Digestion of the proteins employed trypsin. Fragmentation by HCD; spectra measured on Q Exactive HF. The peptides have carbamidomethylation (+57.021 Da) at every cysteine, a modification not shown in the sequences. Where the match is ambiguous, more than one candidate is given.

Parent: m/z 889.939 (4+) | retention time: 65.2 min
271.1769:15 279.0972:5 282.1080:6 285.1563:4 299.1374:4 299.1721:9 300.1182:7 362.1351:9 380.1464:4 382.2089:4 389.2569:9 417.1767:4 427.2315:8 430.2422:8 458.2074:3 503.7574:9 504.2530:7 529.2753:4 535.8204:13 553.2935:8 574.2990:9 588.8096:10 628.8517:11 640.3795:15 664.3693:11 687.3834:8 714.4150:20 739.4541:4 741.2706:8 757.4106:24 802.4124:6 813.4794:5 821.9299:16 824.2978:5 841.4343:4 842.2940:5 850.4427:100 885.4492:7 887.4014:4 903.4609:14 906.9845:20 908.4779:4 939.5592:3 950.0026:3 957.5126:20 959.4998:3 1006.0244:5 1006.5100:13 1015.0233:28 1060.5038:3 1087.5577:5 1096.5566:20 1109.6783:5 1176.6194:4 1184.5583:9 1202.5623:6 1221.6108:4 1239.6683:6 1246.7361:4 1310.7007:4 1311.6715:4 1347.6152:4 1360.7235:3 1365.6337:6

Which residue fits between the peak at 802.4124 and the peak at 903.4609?
Subtraction gives 101.0485, which matches the residue mass of threonine (T) (101.0477).

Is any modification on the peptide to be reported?
Nope.

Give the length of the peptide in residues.
The peptide is 32 residues long.

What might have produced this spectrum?
AAGVQFLDTPDSYYDTLGEWAGETRVPVETLR
Match confidence: 0.99

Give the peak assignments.
- 271.1769: y2-17
- 279.0972: internal-YD
- 282.1080: internal-PDS-18
- 285.1563: internal-GVQ
- 299.1721: b4
- 300.1182: internal-PDS
- 362.1351: internal-YDT-18
- 380.1464: internal-YDT
- 427.2315: b5
- 535.8204: y9(2+)
- 574.2990: b6
- 628.8517: y11(2+)
- 664.3693: y12(2+)
- 687.3834: b7
- 714.4150: y6
- 741.2706: internal-PDSYYD
- 757.4106: y13(2+)
- 802.4124: b8
- 813.4794: y7
- 821.9299: y14(2+)
- 841.4343: y15-18(2+)
- 850.4427: y15(2+)
- 903.4609: b9
- 906.9845: y16(2+)
- 957.5126: y17(2+)
- 1006.0244: y18-18(2+)
- 1006.5100: y18-17(2+)
- 1015.0233: y18(2+)
- 1087.5577: y19-18(2+)
- 1096.5566: y19(2+)
- 1184.5583: b12-18
- 1202.5623: b12
- 1221.6108: y21(2+)
- 1239.6683: y11-17
- 1310.7007: y12-17
- 1347.6152: b13-18
- 1365.6337: b13

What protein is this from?
4-hydroxyphenylpyruvate dioxygenase (hppD, A0ABY6I8Q6), residues 287 to 318.

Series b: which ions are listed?
b4, b5, b6, b7, b8, b9, b12 and b13.